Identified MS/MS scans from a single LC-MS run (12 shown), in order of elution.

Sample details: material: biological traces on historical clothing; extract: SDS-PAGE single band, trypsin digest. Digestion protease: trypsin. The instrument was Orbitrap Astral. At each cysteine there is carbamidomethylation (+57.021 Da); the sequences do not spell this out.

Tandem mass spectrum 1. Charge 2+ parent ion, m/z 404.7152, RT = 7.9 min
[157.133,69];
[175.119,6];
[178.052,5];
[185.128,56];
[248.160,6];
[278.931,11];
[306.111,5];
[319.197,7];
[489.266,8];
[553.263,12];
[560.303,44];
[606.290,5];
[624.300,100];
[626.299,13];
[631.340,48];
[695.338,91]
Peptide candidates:
#1 IAASM[+15.9949]ATK - confident
Matched intensity: 93%; Backbone bonds with an ion: 5 of 7; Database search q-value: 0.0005
Peak labels:
[157.133,69] = a2+;
[175.119,6] = ?;
[178.052,5] = ?;
[185.128,56] = b2+;
[248.160,6] = y2+;
[278.931,11] = ?;
[306.111,5] = internal ASM[+15.9949];
[319.197,7] = y3+;
[489.266,8] = y5-CH4SO+;
[553.263,12] = y5+;
[560.303,44] = y6-CH4SO+;
[606.290,5] = y6-H2O+;
[624.300,100] = y6+;
[626.299,13] = ?;
[631.340,48] = y7-CH4SO+;
[695.338,91] = y7+

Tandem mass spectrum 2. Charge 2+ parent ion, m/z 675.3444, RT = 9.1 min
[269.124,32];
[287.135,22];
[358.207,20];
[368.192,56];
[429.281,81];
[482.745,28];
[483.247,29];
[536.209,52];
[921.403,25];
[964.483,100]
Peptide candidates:
#1 GAGTVPDAHDPGKK - fairly confident
Matched intensity: 96%; Backbone bonds with an ion: 3 of 13; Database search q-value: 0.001
Peak labels:
[269.124,32] = b4-H2O+;
[287.135,22] = b4+;
[358.207,20] = ?;
[368.192,56] = b5-H2O+;
[429.281,81] = y4+;
[482.745,28] = y9++;
[483.247,29] = y9++ isotope;
[536.209,52] = internal PDAHD;
[921.403,25] = b10+;
[964.483,100] = y9+

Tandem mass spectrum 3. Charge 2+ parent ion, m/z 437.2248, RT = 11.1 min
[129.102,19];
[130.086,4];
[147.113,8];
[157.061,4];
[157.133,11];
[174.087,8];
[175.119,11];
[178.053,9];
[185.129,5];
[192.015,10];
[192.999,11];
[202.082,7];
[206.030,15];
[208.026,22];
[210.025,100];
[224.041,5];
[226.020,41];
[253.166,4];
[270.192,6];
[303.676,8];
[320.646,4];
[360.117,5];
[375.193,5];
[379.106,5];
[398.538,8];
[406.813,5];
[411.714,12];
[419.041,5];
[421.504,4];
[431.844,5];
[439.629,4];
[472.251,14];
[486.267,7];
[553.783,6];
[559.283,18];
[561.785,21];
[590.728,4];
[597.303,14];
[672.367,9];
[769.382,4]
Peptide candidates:
#1 NSLSPAER - confident
Matched intensity: 14%; Backbone bonds with an ion: 4 of 7; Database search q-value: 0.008
Peak labels:
[129.102,19] = ?;
[130.086,4] = ?;
[147.113,8] = ?;
[157.061,4] = ?;
[157.133,11] = ?;
[174.087,8] = a2+;
[175.119,11] = y1+;
[178.053,9] = ?;
[185.129,5] = ?;
[192.015,10] = ?;
[192.999,11] = ?;
[202.082,7] = b2+;
[206.030,15] = ?;
[208.026,22] = ?;
[210.025,100] = ?;
[224.041,5] = ?;
[226.020,41] = ?;
[253.166,4] = ?;
[270.192,6] = ?;
[303.676,8] = ?;
[320.646,4] = ?;
[360.117,5] = ?;
[375.193,5] = ?;
[379.106,5] = ?;
[398.538,8] = ?;
[406.813,5] = ?;
[411.714,12] = ?;
[419.041,5] = ?;
[421.504,4] = ?;
[431.844,5] = ?;
[439.629,4] = ?;
[472.251,14] = y4+;
[486.267,7] = ?;
[553.783,6] = ?;
[559.283,18] = y5+;
[561.785,21] = ?;
[590.728,4] = ?;
[597.303,14] = ?;
[672.367,9] = y6+;
[769.382,4] = ?

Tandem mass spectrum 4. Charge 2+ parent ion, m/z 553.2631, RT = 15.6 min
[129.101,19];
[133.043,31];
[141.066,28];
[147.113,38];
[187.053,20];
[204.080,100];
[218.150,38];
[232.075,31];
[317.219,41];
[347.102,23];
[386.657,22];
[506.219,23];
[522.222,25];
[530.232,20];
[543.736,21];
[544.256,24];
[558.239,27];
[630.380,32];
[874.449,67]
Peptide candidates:
#1 CADEAELVAK - confident
Matched intensity: 71%; Backbone bonds with an ion: 6 of 9; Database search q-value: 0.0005
Peak labels:
[129.101,19] = y1-H2O+;
[133.043,31] = a1+;
[141.066,28] = ?;
[147.113,38] = y1+;
[187.053,20] = ?;
[204.080,100] = a2+;
[218.150,38] = y2+;
[232.075,31] = b2+;
[317.219,41] = y3+;
[347.102,23] = b3+;
[386.657,22] = ?;
[506.219,23] = ?;
[522.222,25] = ?;
[530.232,20] = ?;
[543.736,21] = ?;
[544.256,24] = p-H2O++;
[558.239,27] = ?;
[630.380,32] = y6+;
[874.449,67] = y8+

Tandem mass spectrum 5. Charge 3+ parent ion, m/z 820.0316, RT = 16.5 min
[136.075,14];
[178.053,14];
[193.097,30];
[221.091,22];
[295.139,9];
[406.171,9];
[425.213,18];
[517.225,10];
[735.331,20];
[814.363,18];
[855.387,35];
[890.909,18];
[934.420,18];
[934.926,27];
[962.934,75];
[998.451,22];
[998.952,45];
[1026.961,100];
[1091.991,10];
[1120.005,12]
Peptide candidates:
#1 GYGQGAGSAASSVSSASSRSYDYSR - fairly confident
Matched intensity: 86%; Backbone bonds with an ion: 8 of 24; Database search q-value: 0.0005
Peak labels:
[136.075,14] = immonium Y;
[178.053,14] = ?;
[193.097,30] = a2+;
[221.091,22] = b2+;
[295.139,9] = ?;
[406.171,9] = b4+;
[425.213,18] = y3+;
[517.225,10] = ?;
[735.331,20] = ?;
[814.363,18] = p-NH3+++;
[855.387,35] = y16++;
[890.909,18] = y17++;
[934.420,18] = y18++;
[934.926,27] = y18++ isotope;
[962.934,75] = y19++;
[998.451,22] = y20++;
[998.952,45] = y20++ isotope;
[1026.961,100] = y21++;
[1091.991,10] = ?;
[1120.005,12] = ?

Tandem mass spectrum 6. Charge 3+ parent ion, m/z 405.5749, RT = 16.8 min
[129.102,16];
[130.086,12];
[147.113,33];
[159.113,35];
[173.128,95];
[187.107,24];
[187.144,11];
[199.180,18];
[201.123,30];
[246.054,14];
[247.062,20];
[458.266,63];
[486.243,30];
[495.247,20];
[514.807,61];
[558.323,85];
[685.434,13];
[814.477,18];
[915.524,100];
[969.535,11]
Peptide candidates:
#1 VSITETRPLAK - confident
Matched intensity: 69%; Backbone bonds with an ion: 6 of 10; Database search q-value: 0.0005
Peak labels:
[129.102,16] = y1-H2O+;
[130.086,12] = y1-NH3+;
[147.113,33] = y1+;
[159.113,35] = a2+;
[173.128,95] = ?;
[187.107,24] = b2+;
[187.144,11] = ?;
[199.180,18] = ?;
[201.123,30] = y2-NH3+;
[246.054,14] = ?;
[247.062,20] = ?;
[458.266,63] = y8++;
[486.243,30] = ?;
[495.247,20] = ?;
[514.807,61] = y9++;
[558.323,85] = y10++;
[685.434,13] = y6+;
[814.477,18] = y7+;
[915.524,100] = y8+;
[969.535,11] = ?

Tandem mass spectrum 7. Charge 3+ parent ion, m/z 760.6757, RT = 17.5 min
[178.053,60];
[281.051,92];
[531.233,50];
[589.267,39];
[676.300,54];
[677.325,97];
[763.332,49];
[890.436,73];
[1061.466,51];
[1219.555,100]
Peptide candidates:
#1 LRYEDVNVDDPNSSSGNQDR - fairly confident
Matched intensity: 77%; Backbone bonds with an ion: 6 of 19; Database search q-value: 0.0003
Peak labels:
[178.053,60] = ?;
[281.051,92] = ?;
[531.233,50] = y10++;
[589.267,39] = y5+;
[676.300,54] = y6+;
[677.325,97] = b5+;
[763.332,49] = y7+;
[890.436,73] = b7+;
[1061.466,51] = y10+;
[1219.555,100] = b10+

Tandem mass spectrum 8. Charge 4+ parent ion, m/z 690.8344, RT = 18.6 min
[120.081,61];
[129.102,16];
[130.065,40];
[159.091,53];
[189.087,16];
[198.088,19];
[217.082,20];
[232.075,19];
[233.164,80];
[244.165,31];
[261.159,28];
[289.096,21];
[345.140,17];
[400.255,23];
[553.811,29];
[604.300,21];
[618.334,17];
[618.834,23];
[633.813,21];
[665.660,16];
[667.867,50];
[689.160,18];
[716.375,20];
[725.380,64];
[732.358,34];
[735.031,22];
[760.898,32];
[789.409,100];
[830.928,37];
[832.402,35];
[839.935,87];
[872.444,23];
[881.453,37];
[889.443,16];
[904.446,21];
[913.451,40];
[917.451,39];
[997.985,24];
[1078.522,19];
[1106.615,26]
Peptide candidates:
#1 IFSEQGSWM[+15.9949]TGADVEGGNKGHRPGVK - fairly confident
Matched intensity: 72%; Backbone bonds with an ion: 11 of 25; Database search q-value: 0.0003
Peak labels:
[120.081,61] = immonium F;
[129.102,16] = y1-H2O+;
[130.065,40] = ?;
[159.091,53] = immonium W;
[189.087,16] = internal SE-CO;
[198.088,19] = ?;
[217.082,20] = internal SE;
[232.075,19] = ?;
[233.164,80] = a2+;
[244.165,31] = ?;
[261.159,28] = b2+;
[289.096,21] = ?;
[345.140,17] = internal SEQ;
[400.255,23] = y4+;
[553.811,29] = y11++;
[604.300,21] = ?;
[618.334,17] = y12++;
[618.834,23] = y12++ isotope;
[633.813,21] = ?;
[665.660,16] = ?;
[667.867,50] = y13++;
[689.160,18] = ?;
[716.375,20] = y14-H2O++;
[725.380,64] = y14++;
[732.358,34] = ?;
[735.031,22] = ?;
[760.898,32] = y15++;
[789.409,100] = y16++;
[830.928,37] = y17-H2O++;
[832.402,35] = ?;
[839.935,87] = y17++;
[872.444,23] = ?;
[881.453,37] = y18-CH4SO++;
[889.443,16] = ?;
[904.446,21] = y18-H2O++;
[913.451,40] = y18++;
[917.451,39] = ?;
[997.985,24] = y19-NH3++;
[1078.522,19] = y21++;
[1106.615,26] = y11+

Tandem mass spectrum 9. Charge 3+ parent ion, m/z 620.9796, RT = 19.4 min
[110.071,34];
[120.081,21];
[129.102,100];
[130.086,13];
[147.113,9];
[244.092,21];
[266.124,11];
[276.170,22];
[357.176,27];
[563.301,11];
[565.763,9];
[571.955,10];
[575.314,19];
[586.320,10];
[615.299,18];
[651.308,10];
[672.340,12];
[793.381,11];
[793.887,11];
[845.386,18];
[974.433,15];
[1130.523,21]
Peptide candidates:
#1 FKNEIVGVEGHDANGFK - fairly confident
Matched intensity: 85%; Backbone bonds with an ion: 8 of 16; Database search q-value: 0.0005
Peak labels:
[110.071,34] = immonium H;
[120.081,21] = immonium F;
[129.102,100] = y1-H2O+;
[130.086,13] = y1-NH3+;
[147.113,9] = y1+;
[244.092,21] = internal NE;
[266.124,11] = ?;
[276.170,22] = b2+;
[357.176,27] = internal NEI;
[563.301,11] = ?;
[565.763,9] = y11++;
[571.955,10] = y16+++;
[575.314,19] = ?;
[586.320,10] = ?;
[615.299,18] = y12++;
[651.308,10] = y6+;
[672.340,12] = ?;
[793.381,11] = y15++;
[793.887,11] = y15++ isotope;
[845.386,18] = y8+;
[974.433,15] = y9+;
[1130.523,21] = y11+

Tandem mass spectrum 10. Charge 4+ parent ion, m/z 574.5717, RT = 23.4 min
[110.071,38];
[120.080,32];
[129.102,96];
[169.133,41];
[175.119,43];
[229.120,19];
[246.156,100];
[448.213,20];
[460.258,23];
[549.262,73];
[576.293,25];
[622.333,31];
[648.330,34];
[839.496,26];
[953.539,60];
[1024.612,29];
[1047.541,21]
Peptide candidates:
#1 VLIREDLNVPVKDGVVTSDAR - fairly confident
Matched intensity: 60%; Backbone bonds with an ion: 9 of 20; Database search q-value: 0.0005
Peak labels:
[110.071,38] = ?;
[120.080,32] = ?;
[129.102,96] = ?;
[169.133,41] = ?;
[175.119,43] = y1+;
[229.120,19] = internal DL;
[246.156,100] = y2+;
[448.213,20] = y4+;
[460.258,23] = ?;
[549.262,73] = y5+;
[576.293,25] = ?;
[622.333,31] = y12++;
[648.330,34] = y6+;
[839.496,26] = b7+;
[953.539,60] = b8+;
[1024.612,29] = ?;
[1047.541,21] = y10+

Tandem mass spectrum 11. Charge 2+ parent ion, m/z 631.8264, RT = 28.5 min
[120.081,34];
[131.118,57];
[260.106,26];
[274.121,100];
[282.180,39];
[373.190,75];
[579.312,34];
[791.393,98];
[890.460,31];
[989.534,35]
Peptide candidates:
#1 LCVVPDGDLFK - fairly confident
Matched intensity: 82%; Backbone bonds with an ion: 4 of 10; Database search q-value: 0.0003
Peak labels:
[120.081,34] = immonium F;
[131.118,57] = ?;
[260.106,26] = internal CV;
[274.121,100] = b2+;
[282.180,39] = ?;
[373.190,75] = b3+;
[579.312,34] = y5+;
[791.393,98] = y7+;
[890.460,31] = y8+;
[989.534,35] = y9+

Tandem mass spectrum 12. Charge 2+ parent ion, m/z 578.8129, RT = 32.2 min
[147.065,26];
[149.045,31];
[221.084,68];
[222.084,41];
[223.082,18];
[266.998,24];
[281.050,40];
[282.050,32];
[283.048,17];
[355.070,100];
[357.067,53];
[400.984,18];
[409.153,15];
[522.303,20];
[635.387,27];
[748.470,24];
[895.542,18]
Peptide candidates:
#1 M[+15.9949]NFLLIFSR - confident
Matched intensity: 18%; Backbone bonds with an ion: 4 of 8; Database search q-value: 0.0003
Peak labels:
[147.065,26] = ?;
[149.045,31] = ?;
[221.084,68] = ?;
[222.084,41] = ?;
[223.082,18] = ?;
[266.998,24] = ?;
[281.050,40] = ?;
[282.050,32] = ?;
[283.048,17] = ?;
[355.070,100] = ?;
[357.067,53] = ?;
[400.984,18] = ?;
[409.153,15] = b3+;
[522.303,20] = y4+;
[635.387,27] = y5+;
[748.470,24] = y6+;
[895.542,18] = y7+